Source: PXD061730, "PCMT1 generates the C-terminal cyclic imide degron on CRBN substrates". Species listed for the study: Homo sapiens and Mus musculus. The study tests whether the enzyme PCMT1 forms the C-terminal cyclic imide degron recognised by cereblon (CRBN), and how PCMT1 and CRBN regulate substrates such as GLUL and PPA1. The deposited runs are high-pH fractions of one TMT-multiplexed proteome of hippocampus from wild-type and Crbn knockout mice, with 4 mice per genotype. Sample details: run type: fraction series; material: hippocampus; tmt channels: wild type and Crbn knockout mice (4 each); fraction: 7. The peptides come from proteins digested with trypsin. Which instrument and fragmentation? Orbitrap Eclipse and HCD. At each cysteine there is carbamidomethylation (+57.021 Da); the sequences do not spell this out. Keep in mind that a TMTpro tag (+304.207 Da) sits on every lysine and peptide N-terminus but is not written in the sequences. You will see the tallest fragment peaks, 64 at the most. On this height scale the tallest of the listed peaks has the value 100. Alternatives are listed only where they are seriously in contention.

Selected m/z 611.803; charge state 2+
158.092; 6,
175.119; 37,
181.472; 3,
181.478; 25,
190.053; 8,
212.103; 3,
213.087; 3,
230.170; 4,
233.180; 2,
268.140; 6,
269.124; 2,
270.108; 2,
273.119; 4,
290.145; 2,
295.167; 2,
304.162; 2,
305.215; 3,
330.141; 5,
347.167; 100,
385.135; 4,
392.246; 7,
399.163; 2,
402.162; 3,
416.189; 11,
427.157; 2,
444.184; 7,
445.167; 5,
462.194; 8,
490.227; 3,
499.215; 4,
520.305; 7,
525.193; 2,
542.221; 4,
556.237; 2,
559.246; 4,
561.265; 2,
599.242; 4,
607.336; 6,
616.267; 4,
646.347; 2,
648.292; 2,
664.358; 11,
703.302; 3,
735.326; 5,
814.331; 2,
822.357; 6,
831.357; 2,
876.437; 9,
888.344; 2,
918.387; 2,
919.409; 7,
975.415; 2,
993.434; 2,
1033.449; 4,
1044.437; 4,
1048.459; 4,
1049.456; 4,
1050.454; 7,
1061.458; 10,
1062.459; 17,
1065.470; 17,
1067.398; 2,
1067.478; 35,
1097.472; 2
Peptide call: SQSGPN(+0.98)GDR (99%)
Modified residues: deamidation on N6
Formula: C42[13C]7H80N14[15N]2O20
Intensity explained: 53%
Cleavages seen: 8 of 8
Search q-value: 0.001
Labelled peaks:
| m/z | ion |
|---|---|
| 175.119 | y1 |
| 290.145 | y2 |
| 347.167 | y3 |
| 462.194 | y4 |
| 559.246 | y5 |
| 616.267 | y6 |
| 703.302 | y7 |
| 831.357 | y8 |
| 392.246 | b1 |
| 520.305 | b2 |
| 607.336 | b3 |
| 664.358 | b4 |
| 876.437 | b6 |
| 158.092 | y1-NH3 |
| 273.119 | y2-NH3 |
| 330.141 | y3-NH3 |
| 444.184 | y4-H2O |
| 445.167 | y4-NH3 |
| 542.221 | y5-NH3 |
| 599.242 | y6-NH3 |
| 814.331 | y8-NH3 |
| 646.347 | b4-H2O |
| 213.087 | internal PN(+0.98) |
| 270.108 | internal GPN(+0.98) |
| 385.135 | internal PN(+0.98)GD |
| 305.215 | tag ion |